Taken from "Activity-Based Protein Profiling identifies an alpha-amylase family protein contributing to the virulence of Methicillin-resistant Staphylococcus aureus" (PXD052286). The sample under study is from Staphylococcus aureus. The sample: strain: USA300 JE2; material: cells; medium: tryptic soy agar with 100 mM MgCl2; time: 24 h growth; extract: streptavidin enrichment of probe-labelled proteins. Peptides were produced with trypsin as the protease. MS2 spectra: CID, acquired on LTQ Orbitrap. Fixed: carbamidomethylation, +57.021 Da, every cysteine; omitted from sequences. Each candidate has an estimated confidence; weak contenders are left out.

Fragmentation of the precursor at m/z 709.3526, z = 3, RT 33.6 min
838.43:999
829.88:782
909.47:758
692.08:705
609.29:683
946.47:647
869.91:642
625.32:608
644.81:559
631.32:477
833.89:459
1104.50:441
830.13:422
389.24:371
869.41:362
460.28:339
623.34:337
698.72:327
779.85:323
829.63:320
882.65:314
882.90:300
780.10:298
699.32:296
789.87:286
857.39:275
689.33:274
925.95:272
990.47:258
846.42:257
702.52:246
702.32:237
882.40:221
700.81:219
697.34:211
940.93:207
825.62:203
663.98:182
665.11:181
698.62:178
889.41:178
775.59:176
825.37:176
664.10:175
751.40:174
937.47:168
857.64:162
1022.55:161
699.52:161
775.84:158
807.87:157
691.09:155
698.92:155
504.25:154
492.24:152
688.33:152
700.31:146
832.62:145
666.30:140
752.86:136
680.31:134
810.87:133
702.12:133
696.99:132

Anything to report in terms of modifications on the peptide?
No, none.

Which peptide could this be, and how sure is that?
{"YAPTAGQEASQLASQYALEK": 0.99}

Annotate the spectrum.
y7 (838.43), y8 (909.47), y18^2 (946.47), y18^3 (631.32), b11 (1104.50), y3 (389.24), y4 (460.28), y5 (623.34), b7 (689.33), b9 (889.41), y6 (751.40), y18-H2O^2 (937.47), y9 (1022.55), b5 (504.25)